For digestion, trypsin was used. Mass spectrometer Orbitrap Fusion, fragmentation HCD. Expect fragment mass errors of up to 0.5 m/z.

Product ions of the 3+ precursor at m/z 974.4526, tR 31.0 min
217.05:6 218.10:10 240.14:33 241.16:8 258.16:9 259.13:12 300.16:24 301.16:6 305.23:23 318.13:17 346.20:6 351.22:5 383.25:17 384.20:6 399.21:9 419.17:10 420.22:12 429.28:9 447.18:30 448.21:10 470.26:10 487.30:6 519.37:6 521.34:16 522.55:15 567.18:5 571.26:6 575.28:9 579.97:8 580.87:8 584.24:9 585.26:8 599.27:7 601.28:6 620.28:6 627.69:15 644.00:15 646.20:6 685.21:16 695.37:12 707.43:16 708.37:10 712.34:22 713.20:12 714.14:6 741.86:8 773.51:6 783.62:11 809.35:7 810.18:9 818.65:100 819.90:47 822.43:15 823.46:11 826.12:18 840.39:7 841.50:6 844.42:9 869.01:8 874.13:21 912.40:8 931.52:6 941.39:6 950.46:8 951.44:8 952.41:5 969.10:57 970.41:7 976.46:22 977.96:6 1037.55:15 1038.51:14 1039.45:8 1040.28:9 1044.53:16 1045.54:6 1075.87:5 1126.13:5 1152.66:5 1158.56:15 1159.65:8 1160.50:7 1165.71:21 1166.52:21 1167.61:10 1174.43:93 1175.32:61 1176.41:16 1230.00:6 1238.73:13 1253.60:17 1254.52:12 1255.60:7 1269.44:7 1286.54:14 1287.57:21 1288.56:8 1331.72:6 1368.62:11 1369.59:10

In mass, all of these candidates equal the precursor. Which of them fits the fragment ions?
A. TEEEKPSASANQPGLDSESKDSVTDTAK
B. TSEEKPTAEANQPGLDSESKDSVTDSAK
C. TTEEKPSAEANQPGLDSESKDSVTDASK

TSEEKPTAEANQPGLDSESKDSVTDSAK, candidate B.

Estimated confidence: secure, 99%
What each peak is:
218.10	y2
300.16	b3-H2O
305.23	y3
318.13	b3
419.17	a4
420.22	y4
429.28	b4-H2O
447.18	b4
448.21	b4 13C
487.30	b9++
519.37	y10++
521.34	y5
575.28	b5
579.97	b11++
620.28	y6
644.00	b12++
707.43	y7
708.37	y7 13C
773.51	b7
818.65	y16++
822.43	y8
826.12	b16-H2O++ or y24+++
844.42	b8
950.46	y9
1037.55	y10
1044.53	b10
1045.54	b10 13C
1158.56	b11
1159.65	b11 13C
1174.43	y23++
1253.60	y12
1254.52	y12 13C
1286.54	b12
1368.62	y13
1369.59	y13 13C